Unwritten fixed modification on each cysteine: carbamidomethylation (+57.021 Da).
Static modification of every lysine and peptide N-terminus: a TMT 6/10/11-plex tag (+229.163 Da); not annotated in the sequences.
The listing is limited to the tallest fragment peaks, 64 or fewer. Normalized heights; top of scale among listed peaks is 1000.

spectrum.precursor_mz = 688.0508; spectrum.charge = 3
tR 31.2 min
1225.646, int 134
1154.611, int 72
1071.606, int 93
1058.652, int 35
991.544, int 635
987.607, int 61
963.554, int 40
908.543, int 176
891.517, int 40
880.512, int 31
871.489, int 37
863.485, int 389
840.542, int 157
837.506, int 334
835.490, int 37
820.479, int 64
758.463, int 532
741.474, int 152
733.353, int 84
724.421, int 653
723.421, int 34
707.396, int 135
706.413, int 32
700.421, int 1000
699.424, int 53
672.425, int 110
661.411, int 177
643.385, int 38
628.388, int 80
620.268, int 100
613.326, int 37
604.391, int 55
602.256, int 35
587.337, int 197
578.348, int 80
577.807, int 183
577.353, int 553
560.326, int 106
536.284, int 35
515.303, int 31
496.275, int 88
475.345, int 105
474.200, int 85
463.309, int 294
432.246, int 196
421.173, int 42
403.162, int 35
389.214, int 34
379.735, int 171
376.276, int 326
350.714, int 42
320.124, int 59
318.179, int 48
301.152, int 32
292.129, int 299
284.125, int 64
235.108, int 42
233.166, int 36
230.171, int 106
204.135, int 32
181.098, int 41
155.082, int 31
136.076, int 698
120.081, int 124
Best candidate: VGGSGLYQYALFNSK
ID confidence: secure
Monoisotopic mass: 2061.1301 Da; Bonds covered: 10 of 14; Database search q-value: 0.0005; Protein match: Pherophorin domain-containing protein (CHLRE_07g330750v5, A0A2K3DJV6); Position in protein: 182-196; Order not fixed by the main ion series: V1-G5
Peak identities: immonium F = 120.081, immonium Y = 136.076, intact tag = 230.171, internal YA = 235.108, internal YQ = 292.129, y1 = 376.276, y2 = 463.309, y3-NH3 = 560.326, y3 = 577.353, b5 = 587.337, a6 = 672.425, b6 = 700.421, y4-H2O = 706.413, y4-NH3 = 707.396, y4 = 724.421, y5-NH3 = 820.479, a7 = 835.490, y5 = 837.506, b7 = 863.485, y6-NH3 = 891.517, y6 = 908.543, a8 = 963.554, b8 = 991.544, y7 = 1071.606, b9 = 1154.611, b10 = 1225.646

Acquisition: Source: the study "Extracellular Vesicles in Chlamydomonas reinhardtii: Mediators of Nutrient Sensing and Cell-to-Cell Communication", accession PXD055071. Taxon: Chlamydomonas reinhardtii. Proteins were cut into peptides with trypsin. Measured on Orbitrap Fusion (HCD).